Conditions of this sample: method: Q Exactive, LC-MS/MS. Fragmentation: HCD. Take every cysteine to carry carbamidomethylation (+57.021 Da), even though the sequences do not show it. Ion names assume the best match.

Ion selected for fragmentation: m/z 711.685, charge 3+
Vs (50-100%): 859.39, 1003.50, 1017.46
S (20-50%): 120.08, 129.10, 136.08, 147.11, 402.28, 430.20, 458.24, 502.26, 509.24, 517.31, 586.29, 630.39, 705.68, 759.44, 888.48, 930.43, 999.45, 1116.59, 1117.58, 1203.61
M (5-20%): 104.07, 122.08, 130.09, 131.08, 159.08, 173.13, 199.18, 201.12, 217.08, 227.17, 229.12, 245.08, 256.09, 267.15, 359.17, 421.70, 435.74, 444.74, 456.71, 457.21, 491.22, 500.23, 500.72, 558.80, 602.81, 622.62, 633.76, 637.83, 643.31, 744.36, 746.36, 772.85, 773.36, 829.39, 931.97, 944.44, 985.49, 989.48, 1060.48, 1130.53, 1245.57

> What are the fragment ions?
y1 +K at 147.11, y3 +RV at 402.28, y4 +D at 517.31, y5 +L at 630.39, y6 +E at 759.44, y7 +E at 888.48, y7^2 at 444.74, y8 +D at 1003.50, y8^2 at 502.26, y9 +L at 1116.59, y9^2 at 558.80, y10 +S at 1203.61, y11^2 +A at 637.83, b3 +SRD at 359.17, b4 +V at 458.24, b5 +Q at 586.29, b6 +G at 643.31, b7 +T at 744.36, b8 +D at 859.39, b8^2 at 430.20, b9 +A at 930.43, b10 +S at 1017.46, b10^2 at 509.24, b11 +L at 1130.53, b12 +D at 1245.57, b17^2 at 944.44, y1-18 at 129.10, y1-17 at 130.09, y7-18^2 at 435.74, y8-18 at 985.49, b9-18^2 at 456.71, b9-17^2 at 457.21, b10-18 at 999.45, b10-18^2 at 500.23, b10-17^2 at 500.72, p-18^3 at 705.68, internal GT-28 at 131.08, internal GT at 159.08, internal SL-28 at 173.13, internal SL at 201.12, internal TD at 217.08, internal LD at 229.12, internal DE at 245.08, y9+i at 1117.58

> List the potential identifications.
SRDVQGTDASLDEELDRVK
Probability: 99%